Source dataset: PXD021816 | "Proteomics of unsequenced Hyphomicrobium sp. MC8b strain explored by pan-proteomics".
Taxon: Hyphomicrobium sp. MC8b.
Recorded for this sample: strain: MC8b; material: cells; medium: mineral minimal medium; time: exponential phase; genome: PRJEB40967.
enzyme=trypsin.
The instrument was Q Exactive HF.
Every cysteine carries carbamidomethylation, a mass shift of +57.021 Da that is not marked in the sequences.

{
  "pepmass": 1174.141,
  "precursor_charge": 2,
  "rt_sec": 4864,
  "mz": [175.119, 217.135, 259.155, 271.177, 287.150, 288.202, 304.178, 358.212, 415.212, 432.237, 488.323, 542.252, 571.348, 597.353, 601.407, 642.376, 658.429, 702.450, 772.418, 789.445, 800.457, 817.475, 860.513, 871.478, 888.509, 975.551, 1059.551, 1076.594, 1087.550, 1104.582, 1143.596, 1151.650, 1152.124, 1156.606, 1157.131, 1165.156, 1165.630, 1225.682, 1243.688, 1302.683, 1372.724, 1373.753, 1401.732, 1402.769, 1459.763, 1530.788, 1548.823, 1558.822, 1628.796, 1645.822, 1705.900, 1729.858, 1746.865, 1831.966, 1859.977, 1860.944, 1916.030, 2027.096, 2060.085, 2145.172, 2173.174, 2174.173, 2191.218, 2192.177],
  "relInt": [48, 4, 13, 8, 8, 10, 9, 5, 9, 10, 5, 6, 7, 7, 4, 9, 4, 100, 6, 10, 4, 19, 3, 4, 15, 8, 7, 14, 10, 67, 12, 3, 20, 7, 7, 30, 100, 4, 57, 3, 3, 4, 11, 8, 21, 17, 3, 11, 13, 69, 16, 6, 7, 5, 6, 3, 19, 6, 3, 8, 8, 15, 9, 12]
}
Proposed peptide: RFQPIFVSEPTVEDTISILR
P(correct): 0.99
Formula: C107H171N27O32 | Intensity explained: 83% | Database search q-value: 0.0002 | Protein match: Chaperone protein ClpB (clpB, N0BHX2) | Position in protein: 333-352 | Neutral mass: 2346.267 Da
Fragment assignments: 175.119 is y1; 271.177 is y2-NH3; 287.150 is b2-NH3; 288.202 is y2; 304.178 is b2; 358.212 is int PIF; 415.212 is b3-NH3; 432.237 is b3; 488.323 is y4; 601.407 is y5; 642.376 is b5; 702.450 is y6; 772.418 is b6-NH3; 789.445 is b6; 800.457 is y7-NH3; 817.475 is y7; 860.513 is a7; 871.478 is b7-NH3; 888.509 is b7; 975.551 is b8; 1076.594 is a9; 1087.550 is b9-NH3; 1104.582 is b9; 1165.630 is prec-NH3(2+); 1225.682 is y11-H2O; 1243.688 is y11; 1302.683 is b11; 1372.724 is y12; 1373.753 is a12; 1401.732 is b12; 1459.763 is y13; 1530.788 is b13; 1558.822 is y14; 1628.796 is b14-NH3; 1645.822 is b14; 1705.900 is y15; 1729.858 is b15-NH3; 1746.865 is b15; 1831.966 is a16; 1859.977 is b16; 1916.030 is y17; 2027.096 is y18-NH3; 2060.085 is b18; 2145.172 is a19; 2173.174 is b19; 2174.173 is y19-NH3